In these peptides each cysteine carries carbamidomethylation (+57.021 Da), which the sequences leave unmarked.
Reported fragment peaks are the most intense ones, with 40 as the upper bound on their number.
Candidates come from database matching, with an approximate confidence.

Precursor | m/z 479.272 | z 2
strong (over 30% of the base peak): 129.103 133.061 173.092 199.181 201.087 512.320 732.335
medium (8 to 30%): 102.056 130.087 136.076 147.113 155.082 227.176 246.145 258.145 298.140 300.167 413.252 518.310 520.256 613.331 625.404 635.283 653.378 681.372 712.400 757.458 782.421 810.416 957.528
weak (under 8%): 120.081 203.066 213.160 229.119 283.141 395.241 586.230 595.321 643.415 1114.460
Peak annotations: 133.061 y1 +N, 246.145 y2 +I, 643.415 y6, 757.458 y7 +N, 201.087 b2 +AE, 613.331 b6, 712.400 b7 +V, 229.119 y2-NH3, 595.321 b6-H2O, 173.092 a2, 300.167 int. NGK, 413.252 int. NGKL, 102.056 immonium E
Sequence: AENGKLVIN (99%)
Modifications: none
Chemical formula: C41H72N12O14
Bonds covered: 5 of 8
Termini: one end was not made by the enzyme
Order taken from the database: A1-E2, G4-L6

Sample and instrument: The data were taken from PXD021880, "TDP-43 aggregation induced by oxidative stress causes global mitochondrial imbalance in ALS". This sample is of Mus musculus origin. The protease here was trypsin. The data come from Q Exactive HF. Note that fragments of known charge are reported as if singly charged.